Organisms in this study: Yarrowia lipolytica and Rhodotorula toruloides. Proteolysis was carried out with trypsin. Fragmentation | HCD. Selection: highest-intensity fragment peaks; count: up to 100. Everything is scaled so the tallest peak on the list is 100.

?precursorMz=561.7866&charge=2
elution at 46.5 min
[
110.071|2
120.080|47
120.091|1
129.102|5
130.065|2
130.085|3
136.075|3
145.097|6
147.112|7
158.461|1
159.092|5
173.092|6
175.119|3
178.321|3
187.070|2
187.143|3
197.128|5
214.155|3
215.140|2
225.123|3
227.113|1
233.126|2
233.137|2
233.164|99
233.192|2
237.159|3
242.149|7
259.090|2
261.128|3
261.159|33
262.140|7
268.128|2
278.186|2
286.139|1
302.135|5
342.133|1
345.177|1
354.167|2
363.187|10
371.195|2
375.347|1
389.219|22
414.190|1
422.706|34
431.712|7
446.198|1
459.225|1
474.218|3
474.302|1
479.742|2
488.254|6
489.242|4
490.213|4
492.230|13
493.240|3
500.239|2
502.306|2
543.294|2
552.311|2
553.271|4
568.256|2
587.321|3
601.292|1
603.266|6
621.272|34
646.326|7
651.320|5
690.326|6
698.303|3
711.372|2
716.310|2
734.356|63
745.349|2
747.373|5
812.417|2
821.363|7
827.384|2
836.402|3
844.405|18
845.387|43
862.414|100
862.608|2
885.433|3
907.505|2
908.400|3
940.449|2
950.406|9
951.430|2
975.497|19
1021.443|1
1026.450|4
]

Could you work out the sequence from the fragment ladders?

Neutral precursor mass: 1121.559 Da, from m/z 561.7866 at charge 2+.

The y-ion series, read from the C-terminus, with a start of 19.018 (water plus a proton):
y1 147.112: +128.094 = K
y2 262.140: +115.028 = D
y3 363.187: +101.047 = T
y4 492.230: +129.043 = E
y5 621.272: +129.042 = E
y6 734.356: +113.084 = L/I
y7 862.414: +128.058 = Q
y8 975.497: +113.083 = L/I
Taking the last y ion from MH+ leaves 147.07 = F

b series read N-terminus first; origin at a proton (1.007):
b2 261.159: +260.152 = possibly F + L/I (order not shown)
b3 389.219: +128.060 = Q
b4 502.306: +113.087 = L/I

The peptide assignment is FLQIEETDK, for which the calculated mass is 1121.560 Da. The mass differences alone cannot distinguish L from I.

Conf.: 99%
Ions assigned:
- 120.080: imm F
- 129.102: y1-H2O
- 130.085: y1-NH3
- 147.112: y1
- 214.155: internal LQ-CO
- 233.164: a2
- 242.149: internal LQ
- 259.090: internal EE
- 261.159: b2
- 262.140: y2
- 302.135: y5-H2O++
- 345.177: y3-H2O
- 363.187: y3
- 371.195: internal QIE
- 389.219: b3
- 422.706: y7-H2O++
- 431.712: y7++
- 474.218: y4-H2O
- 479.742: y8-NH3++
- 488.254: y8++
- 492.230: y4
- 502.306: b4
- 553.271: precursor-NH3++
- 603.266: y5-H2O
- 621.272: y5
- 734.356: y6
- 844.405: b7-NH3
- 845.387: y7-NH3
- 862.414: y7
- 975.497: y8
Probable second peptide in the scan: TAEMSLSC(+125.05)R [z=2] - b2 173.092, y1 175.119, y5 690.326, y6 821.363, y7 950.406, y8 1021.443